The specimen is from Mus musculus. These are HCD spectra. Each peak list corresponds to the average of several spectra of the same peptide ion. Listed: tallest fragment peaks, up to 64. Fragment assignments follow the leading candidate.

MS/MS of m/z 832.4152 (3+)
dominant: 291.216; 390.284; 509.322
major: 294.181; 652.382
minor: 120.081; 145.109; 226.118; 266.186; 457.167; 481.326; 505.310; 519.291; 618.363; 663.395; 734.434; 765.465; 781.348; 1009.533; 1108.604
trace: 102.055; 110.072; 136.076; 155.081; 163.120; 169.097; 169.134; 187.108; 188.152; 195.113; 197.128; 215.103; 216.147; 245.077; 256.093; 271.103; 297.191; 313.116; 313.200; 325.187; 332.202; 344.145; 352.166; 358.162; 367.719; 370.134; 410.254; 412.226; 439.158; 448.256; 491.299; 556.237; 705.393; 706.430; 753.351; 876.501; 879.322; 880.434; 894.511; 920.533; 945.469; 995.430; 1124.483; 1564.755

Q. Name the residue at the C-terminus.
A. Lysine (K)

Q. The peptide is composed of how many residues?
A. 22 residues in total.

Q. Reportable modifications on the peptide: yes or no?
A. Modified: yes (an iTRAQ 4-plex tag on the N-terminus, phosphorylation on S12 and an iTRAQ 4-plex tag on K22).

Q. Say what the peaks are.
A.
* 291.216 = y1 +K(+144.10)
* 390.284 = y2 +V
* 505.310 = y3 +D
* 652.382 = y4 +F
* 765.465 = y5 +L
* 894.511 = y6 +E
* 1009.533 = y7 +D
* 1108.604 = y8 +V
* 216.147 = b1 +(+144.10)-A
* 313.200 = b2 +P
* 410.254 = b3 +P
* 509.322 = b4 +V
* 663.395 = b6 +PG
* 734.434 = b7 +A
* 920.533 = b9 +VS
* 876.501 = y6-H2O
* 1564.755 = y14-H3PO4
* 188.152 = a1
* 481.326 = a4
* 706.430 = a7
* 155.081 = int. PG
* 169.097 = int. VS-H2O
* 169.134 = int. PV-CO
* 187.108 = int. VS
* 195.113 = int. PP
* 197.128 = int. PV
* 215.103 = int. VD
* 226.118 = int. PGA
* 245.077 = int. DE
* 294.181 = int. PPV
* 325.187 = int. VPGA
* 344.145 = int. EVD
* 358.162 = int. DEL
* 412.226 = int. PGAVS
* 448.256 = int. PPVPG
* 519.291 = int. PPVPGA
* 102.055 = imm(E)
* 120.081 = imm(F)
* 145.109 = tag ion

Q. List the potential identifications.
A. (+144.10)-APPVPGAVSGGS(+79.97)GEVDELFDVK(+144.10), probability 85%; alternatively (+144.10)-APPVPGAVS(+79.97)GGSGEVDELFDVK(+144.10), probability 10%

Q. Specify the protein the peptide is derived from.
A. Coatomer subunit epsilon (Cope, O89079), residues 2 to 23.